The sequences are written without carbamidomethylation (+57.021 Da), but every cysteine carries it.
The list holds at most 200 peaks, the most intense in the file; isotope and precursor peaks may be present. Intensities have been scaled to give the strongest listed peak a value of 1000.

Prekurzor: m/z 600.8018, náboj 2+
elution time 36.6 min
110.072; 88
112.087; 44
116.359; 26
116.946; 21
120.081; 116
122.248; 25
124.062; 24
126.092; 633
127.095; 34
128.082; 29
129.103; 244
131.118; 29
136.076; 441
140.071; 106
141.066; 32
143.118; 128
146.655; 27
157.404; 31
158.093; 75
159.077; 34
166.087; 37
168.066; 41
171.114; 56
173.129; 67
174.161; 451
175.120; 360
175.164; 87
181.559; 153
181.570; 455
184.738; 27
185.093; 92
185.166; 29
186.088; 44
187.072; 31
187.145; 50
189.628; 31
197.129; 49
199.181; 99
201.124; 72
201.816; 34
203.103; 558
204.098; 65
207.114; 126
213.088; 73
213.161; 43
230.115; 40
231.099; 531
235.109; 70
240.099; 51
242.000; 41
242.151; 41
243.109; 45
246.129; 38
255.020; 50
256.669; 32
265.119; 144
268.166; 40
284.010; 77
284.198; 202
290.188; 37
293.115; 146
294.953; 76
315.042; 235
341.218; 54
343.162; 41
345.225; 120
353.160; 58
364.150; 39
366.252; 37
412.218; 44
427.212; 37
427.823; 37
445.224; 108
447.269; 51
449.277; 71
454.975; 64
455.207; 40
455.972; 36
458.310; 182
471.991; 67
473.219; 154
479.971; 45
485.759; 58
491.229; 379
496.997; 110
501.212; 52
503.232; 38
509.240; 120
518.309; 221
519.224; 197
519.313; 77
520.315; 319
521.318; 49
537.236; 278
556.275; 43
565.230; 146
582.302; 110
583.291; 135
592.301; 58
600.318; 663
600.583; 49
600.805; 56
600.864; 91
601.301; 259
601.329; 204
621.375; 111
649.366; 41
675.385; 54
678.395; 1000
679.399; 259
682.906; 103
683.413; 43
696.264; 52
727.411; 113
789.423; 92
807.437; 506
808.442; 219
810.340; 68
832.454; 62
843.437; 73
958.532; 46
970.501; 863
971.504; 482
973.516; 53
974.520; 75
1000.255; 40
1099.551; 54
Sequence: TEYEGYLK[Acetyl]R 0.99
Modifications: acetylation on K8
Precursor error: +5.7 ppm
Explained intensity: 41%
Backbone bonds with an ion: 8 of 8
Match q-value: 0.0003
Peak identities:
112.09 imm(R-NH3)
126.09 imm(K(ac)-NH3)
127.10 imm(K(ac)-NH3) isotope
136.08 imm(Y)
143.12 imm(K(ac))
158.09 y1-NH3
175.12 y1
203.10 a2
213.09 b2-H2O
231.10 b2
345.23 y2
458.31 y3
485.76 y7 2+
621.38 y4
678.40 y5
679.40 y5 isotope
789.42 y6-H2O
807.44 y6
808.44 y6 isotope
970.50 y7
971.50 y7 isotope
1099.55 y8

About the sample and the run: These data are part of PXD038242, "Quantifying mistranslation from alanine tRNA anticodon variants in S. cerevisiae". The sample is from Saccharomyces cerevisiae. The sample: material: cells; medium: medium lacking leucine and uracil. The sample was digested using trypsin. Measured on Orbitrap Eclipse (HCD).